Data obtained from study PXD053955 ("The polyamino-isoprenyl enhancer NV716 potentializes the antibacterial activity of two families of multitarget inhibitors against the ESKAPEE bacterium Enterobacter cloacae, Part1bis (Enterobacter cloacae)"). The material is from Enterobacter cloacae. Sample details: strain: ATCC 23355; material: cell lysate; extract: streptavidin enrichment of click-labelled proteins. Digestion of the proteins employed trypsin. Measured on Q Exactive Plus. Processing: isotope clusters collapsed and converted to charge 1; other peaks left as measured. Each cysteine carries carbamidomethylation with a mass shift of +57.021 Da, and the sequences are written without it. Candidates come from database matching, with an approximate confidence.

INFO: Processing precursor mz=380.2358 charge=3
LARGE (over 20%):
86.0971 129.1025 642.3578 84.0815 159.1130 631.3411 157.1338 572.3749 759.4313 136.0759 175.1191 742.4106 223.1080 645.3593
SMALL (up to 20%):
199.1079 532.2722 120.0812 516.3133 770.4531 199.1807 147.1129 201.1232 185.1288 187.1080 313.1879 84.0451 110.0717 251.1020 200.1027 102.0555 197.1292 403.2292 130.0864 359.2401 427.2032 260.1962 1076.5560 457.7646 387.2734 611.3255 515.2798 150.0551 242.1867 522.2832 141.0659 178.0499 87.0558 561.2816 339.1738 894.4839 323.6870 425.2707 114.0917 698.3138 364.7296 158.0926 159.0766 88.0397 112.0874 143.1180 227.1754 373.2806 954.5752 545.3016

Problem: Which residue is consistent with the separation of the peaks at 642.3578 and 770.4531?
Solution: gap=128.0953; residue=lysine (K); residue mass=128.0950

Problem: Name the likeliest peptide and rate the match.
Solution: {"AIALKPADIAR": "99%"}

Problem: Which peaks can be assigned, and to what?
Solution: 86.0971 (imm L/I), 642.3578 (y(6)), 84.0815 (imm K-NH3), 157.1338 (a(2)), 175.1191 (y(1)), 770.4531 (y(7)), 185.1288 (b(2)), 359.2401 (y(3)), 158.0926 (y(1)-NH3), 88.0397 (imm D), 112.0874 (imm R-NH3), 954.5752 (y(9)), 545.3016 (y(5))

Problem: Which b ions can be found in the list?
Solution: b2.

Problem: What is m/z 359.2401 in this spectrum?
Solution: The ion observed at m/z 359.2401 is y(3). It represents the last 3 residues (IAR), charge 1+.